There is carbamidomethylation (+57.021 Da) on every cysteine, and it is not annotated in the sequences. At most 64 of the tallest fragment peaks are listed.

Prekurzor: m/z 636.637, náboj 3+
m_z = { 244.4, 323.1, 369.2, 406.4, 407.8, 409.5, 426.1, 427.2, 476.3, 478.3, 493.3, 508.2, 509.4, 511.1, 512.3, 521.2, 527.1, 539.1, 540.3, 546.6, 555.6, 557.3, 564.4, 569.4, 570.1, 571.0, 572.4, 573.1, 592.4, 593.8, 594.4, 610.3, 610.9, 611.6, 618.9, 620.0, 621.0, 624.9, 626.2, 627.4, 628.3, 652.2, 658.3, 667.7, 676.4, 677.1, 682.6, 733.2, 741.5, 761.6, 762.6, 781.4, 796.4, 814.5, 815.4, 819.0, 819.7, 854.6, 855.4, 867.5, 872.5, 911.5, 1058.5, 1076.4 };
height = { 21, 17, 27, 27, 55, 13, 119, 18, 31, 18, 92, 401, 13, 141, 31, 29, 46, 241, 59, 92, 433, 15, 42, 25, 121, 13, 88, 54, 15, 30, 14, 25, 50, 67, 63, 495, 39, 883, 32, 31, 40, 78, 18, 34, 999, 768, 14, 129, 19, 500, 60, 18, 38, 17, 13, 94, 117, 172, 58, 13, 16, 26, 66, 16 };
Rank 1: EAADGILEGTHGPNHAYR (confidence 0.99)
Chemical formula: C81H122N26O28 | Calculated monoisotopic mass: 1906.8922 Da | Bonds covered: 10 of 17 | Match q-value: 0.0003 | Measured neutral mass: 1906.889 Da
Annotation: b4-H2O+ at 369.2 | b5-H2O+ at 426.1 | b5-H2O+ isotope at 427.2 | y8++ at 476.3 | y14+++ at 508.2 | y9++ at 527.1 | b6-H2O+ or b11-H2O++ at 539.1 | y10++ at 555.6 | y16+++ at 570.1 | y11++ at 620.0 | b13++ at 624.9 | b7-H2O+ at 652.2 | y12++ at 676.4 | y13++ at 733.2 | y14++ at 761.6 | y7-H2O+ at 796.4 | y15++ at 819.0 | y16++ at 854.6

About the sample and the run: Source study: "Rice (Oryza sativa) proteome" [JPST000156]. The sample material stems from Oryza sativa. Sample details: material: undifferentiated cultured cells; extract: tryptic digest. Proteolysis: trypsin. Measured on LTQ Orbitrap. Low-resolution MS/MS; allow 0.5 m/z on fragment masses.